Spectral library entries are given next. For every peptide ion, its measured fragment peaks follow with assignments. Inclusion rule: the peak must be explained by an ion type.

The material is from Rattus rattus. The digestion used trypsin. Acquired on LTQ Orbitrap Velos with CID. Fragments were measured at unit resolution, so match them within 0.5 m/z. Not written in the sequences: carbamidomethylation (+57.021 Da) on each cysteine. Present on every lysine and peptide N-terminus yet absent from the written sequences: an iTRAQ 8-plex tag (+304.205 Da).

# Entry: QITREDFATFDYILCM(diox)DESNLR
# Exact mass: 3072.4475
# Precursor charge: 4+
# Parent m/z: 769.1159
MZ|rel. int.|annotation
288.28|40|y2
402.35|58|y3
489.36|171|y4
490.36|34|y4 13C
618.42|58|y5
619.40|17|y5 13C
633.62|93|b8^2
684.14|111|b9^2
733.46|103|y6
734.43|61|y6 13C
815.26|497|b11^2
896.77|928|b12^2
931.62|89|y15-18^2
953.29|999|b13^2
1009.83|409|b14^2
1038.45|32|y8-18
1039.56|21|y8-18 13C
1056.45|101|y8
1057.49|57|y8 13C
1169.50|52|y9
1170.47|32|y9 13C
Match probability: 0.90